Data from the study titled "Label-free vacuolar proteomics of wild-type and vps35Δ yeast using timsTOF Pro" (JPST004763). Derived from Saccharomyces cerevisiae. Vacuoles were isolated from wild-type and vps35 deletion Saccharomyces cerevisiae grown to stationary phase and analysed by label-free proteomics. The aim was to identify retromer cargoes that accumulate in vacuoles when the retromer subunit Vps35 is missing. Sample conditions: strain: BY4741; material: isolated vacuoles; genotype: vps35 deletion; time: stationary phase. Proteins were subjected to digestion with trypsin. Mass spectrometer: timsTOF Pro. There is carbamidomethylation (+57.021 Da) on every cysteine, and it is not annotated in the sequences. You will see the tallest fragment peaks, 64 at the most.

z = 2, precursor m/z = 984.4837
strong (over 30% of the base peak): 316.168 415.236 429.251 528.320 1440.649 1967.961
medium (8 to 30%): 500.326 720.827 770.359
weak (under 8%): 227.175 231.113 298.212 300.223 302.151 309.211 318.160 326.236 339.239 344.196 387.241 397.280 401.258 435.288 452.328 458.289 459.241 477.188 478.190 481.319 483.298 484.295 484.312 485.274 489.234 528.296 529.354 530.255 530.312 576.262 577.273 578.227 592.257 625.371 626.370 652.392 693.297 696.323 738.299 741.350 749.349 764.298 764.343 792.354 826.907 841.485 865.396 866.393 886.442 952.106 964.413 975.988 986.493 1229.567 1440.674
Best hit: MAILVPDYTVTATDDQSK
Match probability: 90%
Formula: C85H138N20O31S
Calculated mass: 1966.9558 Da
Share of listed intensity explained: 77%
Backbone bonds with an ion: 8 of 17
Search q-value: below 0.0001
Protein match: Steryl acetyl hydrolase 1 (SAY1, P53324)
Protein's organism: Saccharomyces cerevisiae
Order not fixed by the main ion series: M1-I3, D7-V10, D14-K18
Assigned peaks:
y5+: 592.257
y6+: 693.297
y7+: 764.343
y8+: 865.396
y13+: 1440.649
y13++: 720.827
y14++: 770.359
y15++: 826.907
b3+: 316.168
b4+: 429.251
b5+: 528.320
b6+: 625.371
y3-H2O+: 344.196
b9-H2O+: 986.493
a4+: 401.258
a5+: 500.326
p+: 1967.961
IL internal: 227.175
AIL internal: 298.212
AILV internal: 397.280
PDYTV internal: 576.262